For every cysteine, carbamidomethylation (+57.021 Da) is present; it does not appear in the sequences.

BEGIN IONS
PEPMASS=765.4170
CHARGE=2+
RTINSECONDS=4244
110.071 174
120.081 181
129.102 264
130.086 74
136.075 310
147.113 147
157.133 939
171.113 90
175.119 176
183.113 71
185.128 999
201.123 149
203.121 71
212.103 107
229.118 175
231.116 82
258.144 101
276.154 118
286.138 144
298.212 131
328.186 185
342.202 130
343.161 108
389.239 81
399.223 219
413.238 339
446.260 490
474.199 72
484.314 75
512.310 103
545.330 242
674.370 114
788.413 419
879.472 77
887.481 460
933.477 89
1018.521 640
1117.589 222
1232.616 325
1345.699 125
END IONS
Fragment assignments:
* 147.11 = y1 +K
* 276.15 = y2 +E
* 389.24 = y3 +L
* 446.26 = y4 +G
* 545.33 = y5 +V
* 674.37 = y6 +E
* 788.41 = y7 +N
* 887.48 = y8 +V
* 1018.52 = y9 +M
* 1117.59 = y10 +V
* 1232.62 = y11 +D
* 1345.70 = y12 +L
* 185.13 = b2 +AL
* 298.21 = b3 +L
* 413.24 = b4 +D
* 512.31 = b5 +V
* 129.10 = y1-H2O
* 130.09 = y1-NH3
* 258.14 = y2-H2O
* 157.13 = a2
* 484.31 = a5
* 171.11 = internal GL
* 201.12 = internal LD-CO
* 203.12 = internal VM-CO
* 229.12 = internal LD
* 231.12 = internal VM
* 286.14 = internal EVG
* 328.19 = internal LDV
* 342.20 = internal LLD
* 343.16 = internal VNE
* 399.22 = internal EVGL
* 474.20 = internal MVNE
Interpretation: ALLDVMVNEVGLEK
Probability correct: 99%
Modified residues: none | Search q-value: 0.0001 | Source protein: Cysteine-rich domain-containing protein (Moth_0810, Q2RKB1) | Position in protein: 117-130 | Observed mass: 1528.819 Da | Order taken from the database: A1-L2

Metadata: Sample: Moorella thermoacetica ATCC 39073. Sample details: strain: ATCC 39073; material: spores; treatment: sporulation at 55 °C; medium: meat liver agar; extract: total spore protein extract. Peptides were generated by digestion with trypsin. The peptide ions were fragmented by HCD; the mass spectrometer was Exactive Plus.